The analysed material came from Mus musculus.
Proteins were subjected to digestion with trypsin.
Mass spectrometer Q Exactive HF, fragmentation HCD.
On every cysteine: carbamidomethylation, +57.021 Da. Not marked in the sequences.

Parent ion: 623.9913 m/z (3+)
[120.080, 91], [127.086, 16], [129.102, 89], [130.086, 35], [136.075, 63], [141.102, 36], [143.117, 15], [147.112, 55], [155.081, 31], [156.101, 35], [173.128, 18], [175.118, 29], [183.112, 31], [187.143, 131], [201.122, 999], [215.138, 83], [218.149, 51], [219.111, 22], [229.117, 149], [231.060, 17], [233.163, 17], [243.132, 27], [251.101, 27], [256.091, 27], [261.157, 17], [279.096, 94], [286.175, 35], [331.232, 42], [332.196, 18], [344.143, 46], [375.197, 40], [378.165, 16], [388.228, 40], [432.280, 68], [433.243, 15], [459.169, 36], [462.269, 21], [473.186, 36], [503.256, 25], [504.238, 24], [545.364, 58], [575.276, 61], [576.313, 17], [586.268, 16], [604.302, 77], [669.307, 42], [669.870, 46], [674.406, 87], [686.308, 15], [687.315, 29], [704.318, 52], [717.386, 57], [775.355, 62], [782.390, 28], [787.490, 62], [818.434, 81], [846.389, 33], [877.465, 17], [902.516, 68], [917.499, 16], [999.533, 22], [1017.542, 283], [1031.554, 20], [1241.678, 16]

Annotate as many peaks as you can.
175.118 (y1) | 388.228 (y3) | 503.256 (y4) | 604.302 (y5) | 717.386 (y6) | 818.434 (y7) | 917.499 (y8) | 1241.678 (y11) | 669.870 (y12 2+) | 279.096 (b2) | 378.165 (b3) | 251.101 (a2) | 136.075 (Y immonium)

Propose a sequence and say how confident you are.
YDVPGPPLNVTITDVNR - 99%
Looks chimeric with: DIDDLELTLAK (2+), giving 147.112 (y1) | 218.149 (y2) | 229.117 (b2) | 331.232 (y3) | 344.143 (b3) | 432.280 (y4) | 459.169 (b4) | 545.364 (y5) | 674.406 (y6) | 787.490 (y7) | 902.516 (y8) | 1017.542 (y9)